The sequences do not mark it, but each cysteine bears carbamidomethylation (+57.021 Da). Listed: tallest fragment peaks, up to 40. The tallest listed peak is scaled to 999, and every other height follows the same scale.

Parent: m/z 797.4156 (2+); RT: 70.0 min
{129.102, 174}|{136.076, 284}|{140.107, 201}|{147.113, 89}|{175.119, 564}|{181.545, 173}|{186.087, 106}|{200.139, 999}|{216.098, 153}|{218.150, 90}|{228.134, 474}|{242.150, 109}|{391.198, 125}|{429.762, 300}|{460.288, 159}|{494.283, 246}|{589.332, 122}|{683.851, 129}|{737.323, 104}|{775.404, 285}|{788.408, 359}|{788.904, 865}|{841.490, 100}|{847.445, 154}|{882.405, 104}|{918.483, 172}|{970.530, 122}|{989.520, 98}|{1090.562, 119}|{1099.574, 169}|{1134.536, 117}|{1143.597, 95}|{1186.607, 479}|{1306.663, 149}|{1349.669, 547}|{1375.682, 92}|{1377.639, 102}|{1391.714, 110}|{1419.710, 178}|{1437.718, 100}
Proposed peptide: NIYSEELRETK[+56.0262]R [0.90]
Modified residues: propionylation on K11
Molecular formula: C68H112N20O24
Cleavages seen: 7 of 11
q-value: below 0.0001
Residues whose order the peaks leave open: N1-I2, S4-E5, L7-R8, T10-K11
Interpreted peaks:
{129.102, 174} unknown|{136.076, 284} immonium Y|{140.107, 201} unknown|{147.113, 89} unknown|{175.119, 564} y1|{181.545, 173} unknown|{186.087, 106} unknown|{200.139, 999} a2|{216.098, 153} unknown|{218.150, 90} unknown|{228.134, 474} b2|{242.150, 109} unknown|{391.198, 125} b3|{429.762, 300} y6++|{460.288, 159} y3|{494.283, 246} y7++|{589.332, 122} y4|{683.851, 129} y10++|{737.323, 104} unknown|{775.404, 285} unknown|{788.408, 359} prec-H2O++|{788.904, 865} prec-NH3++|{841.490, 100} y6-NH3|{847.445, 154} unknown|{882.405, 104} unknown|{918.483, 172} unknown|{970.530, 122} y7-NH3|{989.520, 98} unknown|{1090.562, 119} unknown|{1099.574, 169} y8-NH3|{1134.536, 117} b9|{1143.597, 95} unknown|{1186.607, 479} y9-NH3|{1306.663, 149} unknown|{1349.669, 547} y10-NH3|{1375.682, 92} unknown|{1377.639, 102} unknown|{1391.714, 110} a11|{1419.710, 178} b11|{1437.718, 100} unknown

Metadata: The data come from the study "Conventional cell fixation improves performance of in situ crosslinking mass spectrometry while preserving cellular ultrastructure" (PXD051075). Organisms in this study: Escherichia coli and Homo sapiens. Protein cleavage by trypsin. Fragmentation: HCD; instrument: Orbitrap Eclipse.